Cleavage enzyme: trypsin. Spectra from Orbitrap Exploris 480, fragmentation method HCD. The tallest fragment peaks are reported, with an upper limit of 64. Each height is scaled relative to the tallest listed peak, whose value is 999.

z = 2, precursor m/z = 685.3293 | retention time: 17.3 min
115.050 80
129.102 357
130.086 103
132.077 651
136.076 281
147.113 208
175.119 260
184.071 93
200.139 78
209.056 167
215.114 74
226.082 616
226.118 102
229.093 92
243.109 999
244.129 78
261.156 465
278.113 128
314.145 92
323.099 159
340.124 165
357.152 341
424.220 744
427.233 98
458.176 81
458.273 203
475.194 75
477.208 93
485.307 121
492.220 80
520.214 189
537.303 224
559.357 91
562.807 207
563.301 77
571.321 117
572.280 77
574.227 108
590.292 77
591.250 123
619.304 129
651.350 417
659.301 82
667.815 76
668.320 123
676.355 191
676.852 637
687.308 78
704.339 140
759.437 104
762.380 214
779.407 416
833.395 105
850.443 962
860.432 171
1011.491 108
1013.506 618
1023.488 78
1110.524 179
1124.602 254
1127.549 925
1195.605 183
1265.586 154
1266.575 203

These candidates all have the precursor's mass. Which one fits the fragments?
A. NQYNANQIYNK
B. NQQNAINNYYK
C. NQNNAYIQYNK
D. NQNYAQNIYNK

NQNYAQNIYNK (D). Matches (b and y ions) = 10 for A, 3 for B, 7 for C and 13 for D.

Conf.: confident, 99%
Assignments: 243.109 -> b2; 850.443 -> y7; 1127.549 -> y9; 424.220 -> y3; 1013.506 -> y8; 226.082 -> b2-NH3; 261.156 -> y2; 651.350 -> y5; 779.407 -> y6; 129.102 -> y1-H2O; 357.152 -> b3; 136.076 -> Imm-Y; 537.303 -> y4; 762.380 -> y6-NH3; 147.113 -> y1; 520.214 -> b4; 1110.524 -> y9-NH3; 340.124 -> b3-NH3; 278.113 -> int NY; 591.250 -> b5; 574.227 -> b5-NH3; 130.086 -> y1-NH3; 427.233 -> int AQNI; 477.208 -> int QNYA; 314.145 -> int AQN; 492.220 -> a4; 244.129 -> y2-NH3; 215.114 -> a2
Probably mixed in: NNPERAESILAR [z=2] - 175.119 -> y1; 229.093 -> b2; 559.357 -> y5; 759.437 -> y7; 1011.491 -> b9; 1195.605 -> b11